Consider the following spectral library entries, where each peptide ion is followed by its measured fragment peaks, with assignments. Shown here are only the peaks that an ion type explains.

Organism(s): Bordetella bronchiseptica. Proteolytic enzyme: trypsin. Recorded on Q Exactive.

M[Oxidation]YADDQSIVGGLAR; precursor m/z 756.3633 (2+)
Masse 101.071, Int. 25.9 (Imm-Q)
Masse 104.053, Int. 55.7 (Imm-M)
Masse 136.075, Int. 89.8 (Imm-Y)
Masse 158.092, Int. 24.5 (y1-NH3)
Masse 175.119, Int. 100.0 (y1)
Masse 228.133, Int. 14.3 (int(GGL))
Masse 246.156, Int. 18.4 (y2)
Masse 247.107, Int. 18.9 (b2-CH4SO)
Masse 283.110, Int. 79.7 (a2)
Masse 311.104, Int. 39.1 (b2)
Masse 318.145, Int. 19.5 (b3-CH4SO)
Masse 382.142, Int. 33.0 (b3)
Masse 473.282, Int. 52.1 (y5)
Masse 572.350, Int. 43.1 (y6)
Masse 685.428, Int. 20.2 (y7)
Masse 772.462, Int. 37.8 (y8)
Masse 900.534, Int. 14.7 (y9)
Masse 997.544, Int. 13.9 (y10-H2O)
Masse 1015.550, Int. 27.4 (y10)
Masse 1130.576, Int. 37.3 (y11)
Masse 1201.607, Int. 32.5 (y12)
Match confidence: 99%

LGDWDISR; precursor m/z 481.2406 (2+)
Masse 112.087, Int. 8.9 (Imm-R-NH3)
Masse 143.118, Int. 26.0 (a2)
Masse 158.093, Int. 15.0 (y1-NH3)
Masse 159.092, Int. 44.3 (Imm-W)
Masse 171.113, Int. 36.2 (b2)
Masse 175.119, Int. 43.5 (y1)
Masse 201.124, Int. 8.9 (int(IS))
Masse 229.118, Int. 5.0 (int(DI))
Masse 245.125, Int. 19.5 (y2-NH3)
Masse 262.151, Int. 23.6 (y2)
Masse 274.120, Int. 23.7 (int(DW-CO))
Masse 286.140, Int. 25.0 (b3)
Masse 302.114, Int. 22.1 (int(DW))
Masse 358.209, Int. 6.2 (y3-NH3)
Masse 375.236, Int. 75.1 (y3)
Masse 474.160, Int. 11.6 (int(GDWD))
Masse 490.262, Int. 65.2 (y4)
Masse 676.342, Int. 76.6 (y5)
Masse 791.365, Int. 41.5 (y6)
Masse 848.390, Int. 100.0 (y7)
Match confidence: 99%

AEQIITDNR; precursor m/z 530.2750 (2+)
Masse 101.071, Int. 86.1 (Imm-Q)
Masse 102.055, Int. 40.4 (Imm-E)
Masse 112.087, Int. 13.2 (Imm-R-NH3)
Masse 158.092, Int. 20.2 (y1-NH3)
Masse 173.092, Int. 62.9 (a2)
Masse 175.119, Int. 62.3 (y1)
Masse 201.087, Int. 46.7 (b2)
Masse 214.154, Int. 20.8 (int(QI-CO))
Masse 240.098, Int. 9.5 (int(EQ-H2O))
Masse 242.149, Int. 8.8 (int(QI))
Masse 258.108, Int. 12.4 (int(EQ))
Masse 289.162, Int. 100.0 (y2)
Masse 329.145, Int. 52.8 (b3)
Masse 404.185, Int. 11.7 (y3)
Masse 442.230, Int. 8.4 (b4)
Masse 505.235, Int. 55.3 (y4)
Masse 618.321, Int. 89.8 (y5)
Masse 731.404, Int. 45.1 (y6)
Masse 842.437, Int. 11.1 (y7-NH3)
Masse 859.464, Int. 19.4 (y7)
Match confidence: 99%

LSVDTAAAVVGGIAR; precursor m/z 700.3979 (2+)
Masse 158.092, Int. 4.5 (y1-NH3)
Masse 159.113, Int. 19.6 (int(SV-CO))
Masse 171.112, Int. 6.1 (int(AV))
Masse 173.091, Int. 5.8 (int(TA))
Masse 173.128, Int. 26.0 (a2)
Masse 175.119, Int. 24.2 (y1)
Masse 183.113, Int. 11.1 (b2-H2O)
Masse 187.107, Int. 12.8 (int(SV))
Masse 189.087, Int. 3.9 (int(DT-CO))
Masse 199.071, Int. 8.5 (int(DT-H2O))
Masse 201.123, Int. 40.9 (b2)
Masse 214.118, Int. 4.9 (int(AAA))
Masse 215.101, Int. 7.1 (int(VD))
Masse 217.081, Int. 15.0 (int(DT))
Masse 228.134, Int. 4.2 (int(GGI))
Masse 229.131, Int. 7.1 (y2-NH3)
Masse 242.149, Int. 6.0 (int(AAV))
Masse 244.127, Int. 6.7 (int(TAA))
Masse 246.155, Int. 5.5 (y2)
Masse 270.108, Int. 12.9 (int(DTA-H2O))
Masse 282.180, Int. 16.1 (b3-H2O)
Masse 288.118, Int. 12.0 (int(DTA))
Masse 298.139, Int. 9.6 (int(VDT-H2O))
Masse 302.134, Int. 15.0 (int(SVD))
Masse 313.187, Int. 4.2 (int(AAAV))
Masse 315.165, Int. 5.1 (int(TAAA))
Masse 316.148, Int. 8.4 (int(VDT))
Masse 359.155, Int. 12.8 (int(DTAA))
Masse 415.217, Int. 7.2 (b4)
Masse 416.265, Int. 7.6 (y4)
Masse 473.283, Int. 42.3 (y5)
Masse 572.351, Int. 54.5 (y6)
Masse 671.419, Int. 52.2 (y7)
Masse 742.456, Int. 71.9 (y8)
Masse 813.492, Int. 100.0 (y9)
Masse 884.529, Int. 56.9 (y10)
Masse 985.577, Int. 36.9 (y11)
Masse 1082.592, Int. 5.9 (y12-H2O)
Masse 1100.605, Int. 45.6 (y12)
Masse 1199.675, Int. 8.6 (y13)
Masse 1286.700, Int. 4.8 (y14)
Match confidence: 99%